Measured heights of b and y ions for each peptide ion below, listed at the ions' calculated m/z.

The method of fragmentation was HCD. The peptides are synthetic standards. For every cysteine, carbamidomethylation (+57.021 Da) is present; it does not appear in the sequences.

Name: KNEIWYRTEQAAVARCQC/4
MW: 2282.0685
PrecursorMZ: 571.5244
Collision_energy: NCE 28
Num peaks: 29
179.048 51 y1
243.145 1 b2
307.107 2 y2
336.179 4 b5++
347.642 3 y5++
372.188 4 b3
397.176 9 y6++
432.694 2 y7++
450.226 6 b10+++
467.138 3 y3
473.905 4 b11+++
485.272 7 b4
495.761 1 b7++
546.285 2 b8++
606.320 10 b15+++
610.807 28 b9++
623.239 18 y4
659.664 6 b16+++
671.351 4 b5
674.836 72 b10++
694.276 76 y5
702.350 39 b17+++
710.354 100 b11++
745.873 73 b12++
793.344 54 y6
795.407 9 b13++
806.870 1 y13++
864.381 14 y7
935.419 3 y8

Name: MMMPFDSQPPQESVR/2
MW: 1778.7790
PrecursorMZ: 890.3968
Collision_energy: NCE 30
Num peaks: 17
175.119 3 y1
263.088 26 b2
361.219 5 y3
394.129 4 b3
406.717 2 y7++
490.262 2 y4
693.836 31 y12++
715.373 8 y6
759.356 12 y13++
812.426 100 y7
940.485 7 y8
968.367 2 b8
1027.517 16 y9
1142.544 13 y10
1289.612 5 y11
1386.665 28 y12
1517.705 2 y13

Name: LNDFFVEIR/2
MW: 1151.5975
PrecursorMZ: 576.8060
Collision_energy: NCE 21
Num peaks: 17
175.119 10 y1
228.134 63 b2
288.203 17 y2
343.161 43 b3
417.246 35 y3
463.243 4 y7++
490.230 19 b4
516.314 55 y4
520.264 10 y8++
637.298 11 b5
663.382 90 y5
736.366 8 b6
810.451 44 y6
865.409 4 b7
925.478 100 y7
978.493 2 b8
1039.521 26 y8

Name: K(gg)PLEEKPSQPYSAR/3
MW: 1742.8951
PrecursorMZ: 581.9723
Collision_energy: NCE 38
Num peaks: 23
175.119 12 y1
246.156 3 y2
297.156 9 y5++
333.188 10 y3
453.227 4 y8++
453.282 12 b3
468.761 2 b7++
496.251 14 y4
517.275 6 y9++
581.796 2 y10++
582.325 10 b4
593.304 99 y5
646.318 4 y11++
702.859 5 y12++
711.367 11 b5
721.363 12 y6
751.386 10 y13++
808.395 22 y7
839.462 4 b6
905.448 100 y8
1033.542 10 y9
1162.585 8 y10
1291.628 6 y11

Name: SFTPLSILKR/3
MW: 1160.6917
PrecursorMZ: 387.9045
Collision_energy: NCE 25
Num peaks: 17
175.119 7 y1
208.653 2 y3++
235.108 25 b2
265.195 1 y4++
303.214 6 y2
308.711 3 y5++
336.155 4 b3
365.253 11 y6++
413.779 100 y7++
416.298 14 y3
464.303 85 y8++
494.297 2 b9++
529.382 7 y4
537.837 2 y9++
616.414 35 y5
729.498 16 y6
826.551 4 y7

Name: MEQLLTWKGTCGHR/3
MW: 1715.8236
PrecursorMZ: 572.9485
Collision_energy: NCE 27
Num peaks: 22
175.119 41 y1
261.090 37 b2
369.199 25 y3
389.149 33 b3
408.201 9 y7++
501.240 20 y8++
502.233 14 b4
515.773 2 b8++
529.230 32 y4
551.764 52 y9++
608.306 68 y10++
615.317 6 b5
630.278 40 y5
664.848 53 y11++
687.299 75 y6
716.365 7 b6
728.878 100 y12++
793.399 57 y13++
815.394 27 y7
902.444 12 b7
1001.473 6 y8
1102.521 5 y9

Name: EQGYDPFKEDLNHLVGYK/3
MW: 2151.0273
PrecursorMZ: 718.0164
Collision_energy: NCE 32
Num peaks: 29
147.113 25 y1
258.108 16 b2
310.176 9 y2
315.130 4 b3
358.708 11 y6++
367.198 44 y3
415.730 5 y7++
466.266 31 y4
472.272 8 y8++
529.785 3 y9++
579.350 21 y5
593.220 2 b5
594.306 4 y10++
658.354 23 y11++
716.409 17 y6
731.888 15 y12++
780.414 100 y13++
787.350 3 b13++
830.452 17 y7
837.928 20 y14++
919.460 5 y15++
921.936 1 b16++
943.536 10 y8
947.970 44 y16++
1058.563 11 y9
1187.605 19 y10
1315.700 7 y11
1462.769 2 y12
1559.822 1 y13

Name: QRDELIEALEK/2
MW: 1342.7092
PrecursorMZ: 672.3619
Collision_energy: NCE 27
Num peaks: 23
147.113 90 y1
276.155 88 y2
285.167 15 b2
378.206 7 b6++
389.239 37 y3
400.194 13 b3
442.727 47 b7++
460.277 66 y4
478.246 61 b8++
529.237 11 b4
534.788 13 b9++
589.319 28 y5
599.309 12 b10++
642.321 12 b5
702.403 9 y6
755.405 38 b6
815.487 12 y7
884.447 75 b7
944.530 10 y8
955.484 85 b8
1059.557 12 y9
1068.568 78 b9
1197.611 100 b10

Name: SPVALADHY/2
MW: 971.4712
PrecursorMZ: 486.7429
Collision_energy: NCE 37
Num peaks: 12
182.081 4 y1
185.092 77 b2
284.160 27 b3
319.140 100 y2
355.198 15 b4
434.167 32 y3
443.227 5 y8++
468.282 2 b5
505.204 29 y4
618.288 22 y5
689.325 47 y6
788.394 19 y7

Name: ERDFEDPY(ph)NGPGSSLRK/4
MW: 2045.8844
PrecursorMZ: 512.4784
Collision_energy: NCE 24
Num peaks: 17
147.113 3 y1
339.148 2 b5++
372.722 3 y7++
396.662 6 b6++
401.233 7 y8++
419.199 100 y11+++
445.188 2 b7++
457.542 26 y12+++
458.254 6 y9++
548.246 7 b4
579.769 8 y10++
628.295 59 y11++
647.383 5 y6
677.289 13 b5
685.809 6 y12++
792.316 25 b6
801.458 2 y8

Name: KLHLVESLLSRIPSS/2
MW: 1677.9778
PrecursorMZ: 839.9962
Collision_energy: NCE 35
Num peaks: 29
193.082 4 y2
242.186 14 b2
290.135 44 y3
379.245 49 b3
403.219 8 y4
480.280 3 y9++
492.329 36 b4
517.324 1 b9++
559.320 12 y5
560.840 3 b10++
591.398 21 b5
638.890 23 b11++
646.352 26 y6
695.432 10 b12++
719.407 34 y13++
759.436 29 y7
775.949 3 y14++
787.475 4 b14++
807.472 4 b7
872.520 21 y8
920.556 5 b8
959.552 47 y9
1033.641 4 b9
1088.595 68 y10
1120.672 3 b10
1187.663 100 y11
1276.774 4 b11
1300.747 48 y12
1437.806 6 y13

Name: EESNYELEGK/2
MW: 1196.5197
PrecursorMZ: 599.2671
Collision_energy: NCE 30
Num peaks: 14
147.113 25 y1
204.134 100 y2
259.092 28 b2
333.177 65 y3
346.124 5 b3
426.709 5 y7++
446.261 89 y4
460.167 4 b4
470.225 4 y8++
575.304 83 y5
738.367 80 y6
852.410 35 y7
939.442 83 y8
1068.484 5 y9

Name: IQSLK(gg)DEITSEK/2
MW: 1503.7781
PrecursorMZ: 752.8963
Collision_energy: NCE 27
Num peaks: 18
147.113 7 y1
242.150 47 b2
276.155 3 y2
329.182 14 b3
363.187 8 y3
464.235 16 y4
532.267 6 y8++
577.319 7 y5
632.325 28 y10++
684.404 7 b5
696.354 22 y11++
706.362 8 y6
821.389 26 y7
1041.557 7 b8
1063.527 34 y8
1142.605 3 b9
1176.611 18 y9
1263.643 100 y10

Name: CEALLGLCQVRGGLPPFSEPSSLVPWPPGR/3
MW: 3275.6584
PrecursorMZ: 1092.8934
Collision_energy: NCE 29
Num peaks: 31
175.119 7 y1
290.081 14 b2
329.193 3 y3
355.193 3 y6++
361.118 41 b3
426.246 32 y4
474.202 22 b4
587.286 10 b5
644.307 3 b6
707.850 7 b13++
709.378 56 y6
808.446 5 y7
875.452 100 y16++
1067.066 10 y20++
1091.543 3 b20++
1095.595 5 y10
1144.549 3 b10
1180.629 10 y22++
1192.647 47 y11
1260.644 12 y23++
1300.650 5 b11
1317.187 5 y24++
1321.690 3 y12
1345.697 49 y25++
1357.672 3 b12
1402.239 19 y26++
1408.722 10 y13
1458.781 7 y27++
1494.300 7 y28++
1527.777 56 b14
1749.896 7 y16